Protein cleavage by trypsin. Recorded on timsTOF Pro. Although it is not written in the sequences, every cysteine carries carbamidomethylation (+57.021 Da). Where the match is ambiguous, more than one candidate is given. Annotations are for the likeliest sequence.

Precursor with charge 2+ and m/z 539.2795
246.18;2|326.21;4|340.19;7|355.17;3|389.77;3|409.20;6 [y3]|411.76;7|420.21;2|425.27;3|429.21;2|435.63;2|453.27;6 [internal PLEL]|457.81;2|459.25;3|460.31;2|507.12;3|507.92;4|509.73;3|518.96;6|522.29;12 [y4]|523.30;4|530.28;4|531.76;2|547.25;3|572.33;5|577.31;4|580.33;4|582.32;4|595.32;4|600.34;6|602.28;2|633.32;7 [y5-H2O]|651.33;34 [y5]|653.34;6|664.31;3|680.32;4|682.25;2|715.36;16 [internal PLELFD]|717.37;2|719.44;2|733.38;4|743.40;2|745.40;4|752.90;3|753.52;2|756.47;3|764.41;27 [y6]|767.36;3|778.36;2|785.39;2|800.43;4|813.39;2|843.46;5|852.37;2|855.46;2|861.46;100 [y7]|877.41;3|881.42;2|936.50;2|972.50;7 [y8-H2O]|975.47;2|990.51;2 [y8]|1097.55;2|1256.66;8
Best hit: SEPLELFDK
Confidence: 0.99
Formula: C49H76N10O17
Error: +5.1 ppm
Cleavages seen: 6 of 8
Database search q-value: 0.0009